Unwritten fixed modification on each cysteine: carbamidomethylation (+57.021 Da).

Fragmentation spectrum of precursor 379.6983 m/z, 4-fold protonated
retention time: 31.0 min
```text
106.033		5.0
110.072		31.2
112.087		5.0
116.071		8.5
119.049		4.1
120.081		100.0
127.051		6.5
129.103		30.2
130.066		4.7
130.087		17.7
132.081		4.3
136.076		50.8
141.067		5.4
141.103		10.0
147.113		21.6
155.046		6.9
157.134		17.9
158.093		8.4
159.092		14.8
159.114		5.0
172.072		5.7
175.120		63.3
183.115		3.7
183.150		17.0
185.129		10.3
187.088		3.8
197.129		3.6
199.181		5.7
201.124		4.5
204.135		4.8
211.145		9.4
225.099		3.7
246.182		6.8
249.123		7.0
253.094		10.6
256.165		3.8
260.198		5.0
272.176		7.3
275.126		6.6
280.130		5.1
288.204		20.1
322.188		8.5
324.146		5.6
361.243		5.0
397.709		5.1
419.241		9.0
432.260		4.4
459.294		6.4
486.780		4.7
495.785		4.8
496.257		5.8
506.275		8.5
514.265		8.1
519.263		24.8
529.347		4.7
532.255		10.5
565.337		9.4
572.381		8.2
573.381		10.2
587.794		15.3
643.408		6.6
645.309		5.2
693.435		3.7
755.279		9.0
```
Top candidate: LIDHPRYDSPFR
Certainty: 99%
Formula: C69H102N20O19 | Theoretical neutral mass: 1514.7630 Da | Precursor error: +0.7 ppm | Explained intensity: 48% | Bond coverage: 7 of 11 | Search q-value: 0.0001 | Measured neutral mass: 1514.764 Da
Assignments: imm F at 120.081; y1 at 175.120; imm Y at 136.076; imm H at 110.072; y8^2 at 519.263; y9^2 at 587.794; int. DH at 253.094; int. PRYD at 532.255; y3 at 419.241; y4 at 506.275; y2 at 322.188; y1-NH3 at 158.093; a2 at 199.181; y10^2 at 645.309; imm R-NH3 at 112.087; int. DH-CO at 225.099

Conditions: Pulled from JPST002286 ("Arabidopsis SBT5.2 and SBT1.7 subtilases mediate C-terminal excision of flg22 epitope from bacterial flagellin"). Experimental condition: organism: Arabidopsis thaliana; strain: Columbia; material: submerged culture medium; genotype: wild type; medium: B5 liquid medium with 1% sucrose; extract: Lys-C/trypsin digest. Cleavage enzyme: trypsin. Peptides were fragmented with HCD and the spectra were recorded on Q Exactive.